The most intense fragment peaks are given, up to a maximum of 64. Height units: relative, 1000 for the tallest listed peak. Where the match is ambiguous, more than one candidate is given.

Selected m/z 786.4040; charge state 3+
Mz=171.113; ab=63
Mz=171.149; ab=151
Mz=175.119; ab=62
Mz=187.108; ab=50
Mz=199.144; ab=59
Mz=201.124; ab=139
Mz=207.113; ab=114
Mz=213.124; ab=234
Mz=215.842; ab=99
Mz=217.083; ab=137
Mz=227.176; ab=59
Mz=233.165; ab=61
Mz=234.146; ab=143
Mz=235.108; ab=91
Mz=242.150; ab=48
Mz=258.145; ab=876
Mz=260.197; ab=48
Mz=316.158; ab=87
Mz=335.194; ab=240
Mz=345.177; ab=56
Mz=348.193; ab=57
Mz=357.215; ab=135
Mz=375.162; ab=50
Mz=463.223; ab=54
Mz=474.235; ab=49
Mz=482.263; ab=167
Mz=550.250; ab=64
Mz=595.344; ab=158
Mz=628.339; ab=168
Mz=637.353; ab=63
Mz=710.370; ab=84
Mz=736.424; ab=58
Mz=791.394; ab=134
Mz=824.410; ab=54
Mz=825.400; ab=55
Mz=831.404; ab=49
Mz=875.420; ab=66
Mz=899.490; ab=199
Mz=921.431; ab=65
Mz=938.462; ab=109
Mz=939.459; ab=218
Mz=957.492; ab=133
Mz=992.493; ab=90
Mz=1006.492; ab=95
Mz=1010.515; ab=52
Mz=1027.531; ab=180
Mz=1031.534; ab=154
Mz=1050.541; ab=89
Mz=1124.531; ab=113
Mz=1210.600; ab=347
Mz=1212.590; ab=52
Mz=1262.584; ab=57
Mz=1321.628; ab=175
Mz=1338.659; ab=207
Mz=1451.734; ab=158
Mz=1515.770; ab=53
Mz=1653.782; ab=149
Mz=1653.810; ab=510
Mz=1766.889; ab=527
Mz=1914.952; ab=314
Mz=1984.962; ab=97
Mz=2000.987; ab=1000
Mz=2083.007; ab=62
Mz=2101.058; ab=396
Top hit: SAVVSFLSDIQSK[Carbamidomethyl]NNDLFTSK
Match confidence: fair
Precursor neutral mass: 2356.190 Da
Peak assignments:
Mz=171.113; ab=63; annotation=int AV
Mz=171.149; ab=151; annotation=int VV-CO
Mz=175.119; ab=62; annotation=unknown
Mz=187.108; ab=50; annotation=int VS
Mz=199.144; ab=59; annotation=int VV
Mz=201.124; ab=139; annotation=int LS
Mz=207.113; ab=114; annotation=int SF-CO
Mz=213.124; ab=234; annotation=unknown
Mz=215.842; ab=99; annotation=unknown
Mz=217.083; ab=137; annotation=unknown
Mz=227.176; ab=59; annotation=unknown
Mz=233.165; ab=61; annotation=unknown
Mz=234.146; ab=143; annotation=y2
Mz=235.108; ab=91; annotation=int SF
Mz=242.150; ab=48; annotation=int IQ
Mz=258.145; ab=876; annotation=b3
Mz=260.197; ab=48; annotation=unknown
Mz=316.158; ab=87; annotation=unknown
Mz=335.194; ab=240; annotation=y3
Mz=345.177; ab=56; annotation=unknown
Mz=348.193; ab=57; annotation=int SFL
Mz=357.215; ab=135; annotation=b4
Mz=375.162; ab=50; annotation=unknown
Mz=463.223; ab=54; annotation=unknown
Mz=474.235; ab=49; annotation=unknown
Mz=482.263; ab=167; annotation=y4
Mz=550.250; ab=64; annotation=unknown
Mz=595.344; ab=158; annotation=y5
Mz=628.339; ab=168; annotation=unknown
Mz=637.353; ab=63; annotation=unknown
Mz=710.370; ab=84; annotation=y6
Mz=736.424; ab=58; annotation=unknown
Mz=791.394; ab=134; annotation=unknown
Mz=824.410; ab=54; annotation=y7
Mz=825.400; ab=55; annotation=unknown
Mz=831.404; ab=49; annotation=unknown
Mz=875.420; ab=66; annotation=y15-NH3²⁺
Mz=899.490; ab=199; annotation=unknown
Mz=921.431; ab=65; annotation=y8-NH3
Mz=938.462; ab=109; annotation=y8
Mz=939.459; ab=218; annotation=unknown
Mz=957.492; ab=133; annotation=y16²⁺
Mz=992.493; ab=90; annotation=y17-NH3²⁺
Mz=1006.492; ab=95; annotation=unknown
Mz=1010.515; ab=52; annotation=unknown
Mz=1027.531; ab=180; annotation=unknown
Mz=1031.534; ab=154; annotation=unknown
Mz=1050.541; ab=89; annotation=y18²⁺
Mz=1124.531; ab=113; annotation=unknown
Mz=1210.600; ab=347; annotation=y10
Mz=1212.590; ab=52; annotation=unknown
Mz=1262.584; ab=57; annotation=unknown
Mz=1321.628; ab=175; annotation=y11-NH3
Mz=1338.659; ab=207; annotation=y11
Mz=1451.734; ab=158; annotation=y12
Mz=1515.770; ab=53; annotation=b14-H2O
Mz=1653.782; ab=149; annotation=unknown
Mz=1653.810; ab=510; annotation=y14
Mz=1766.889; ab=527; annotation=y15
Mz=1914.952; ab=314; annotation=unknown
Mz=1984.962; ab=97; annotation=unknown
Mz=2000.987; ab=1000; annotation=y17
Mz=2083.007; ab=62; annotation=y18-NH3
Mz=2101.058; ab=396; annotation=unknown

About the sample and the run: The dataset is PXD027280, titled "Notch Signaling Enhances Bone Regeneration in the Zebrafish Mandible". Material from Danio rerio was analysed. Proteolytic enzyme: trypsin. Spectra from Q Exactive HF. Processing: isotope clusters collapsed and converted to charge 1; other peaks left as measured.